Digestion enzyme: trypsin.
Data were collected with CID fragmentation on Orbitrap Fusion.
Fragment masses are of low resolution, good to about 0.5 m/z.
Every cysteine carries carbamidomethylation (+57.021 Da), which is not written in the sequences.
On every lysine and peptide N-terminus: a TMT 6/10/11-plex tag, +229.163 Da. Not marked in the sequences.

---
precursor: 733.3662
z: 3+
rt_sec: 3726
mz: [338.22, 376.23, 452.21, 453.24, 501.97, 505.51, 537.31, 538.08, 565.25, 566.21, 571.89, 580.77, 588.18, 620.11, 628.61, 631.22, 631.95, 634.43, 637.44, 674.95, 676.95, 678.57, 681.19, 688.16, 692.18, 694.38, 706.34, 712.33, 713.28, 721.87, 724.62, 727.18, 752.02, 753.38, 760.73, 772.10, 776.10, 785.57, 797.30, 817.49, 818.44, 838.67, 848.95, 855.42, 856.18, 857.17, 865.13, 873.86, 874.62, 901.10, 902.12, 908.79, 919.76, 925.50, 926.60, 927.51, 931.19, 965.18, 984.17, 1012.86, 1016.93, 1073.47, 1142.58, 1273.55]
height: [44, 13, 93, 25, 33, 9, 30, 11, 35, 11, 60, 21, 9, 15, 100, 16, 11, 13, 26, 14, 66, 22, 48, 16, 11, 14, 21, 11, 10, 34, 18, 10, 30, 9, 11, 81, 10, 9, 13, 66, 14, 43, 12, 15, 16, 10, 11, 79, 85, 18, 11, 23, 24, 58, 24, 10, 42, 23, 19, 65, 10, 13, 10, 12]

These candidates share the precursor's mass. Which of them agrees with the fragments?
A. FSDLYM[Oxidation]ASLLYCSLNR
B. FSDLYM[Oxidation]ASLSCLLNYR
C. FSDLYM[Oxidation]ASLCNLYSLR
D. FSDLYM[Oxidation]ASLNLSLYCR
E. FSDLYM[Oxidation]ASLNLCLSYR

FSDLYM[Oxidation]ASLSCLLNYR, listed as B. Matched ions (b and y): 6 for A, 11 for B, 7 for C, 6 for D and 8 for E.

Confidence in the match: almost certain, 99%
Annotation: b9-H2O++ at 628.61, y3 at 452.21, b13++ at 873.86, b12++ at 817.49, b15++ at 1012.86, b8-H2O++ at 571.89, y7 at 925.50, b10++ at 681.19, y2 at 338.22, b14++ at 931.19, y4 at 565.25, b6++ at 501.97, b11-H2O++ at 752.02, b9++ at 637.44, y3 iso1 at 453.24, y7 iso1 at 926.60, y5 at 678.57, b8++ at 580.77, b5 at 855.42, b7 at 1073.47, b13-H2O++ at 865.13, y4 iso1 at 566.21, b8-H2O at 1142.58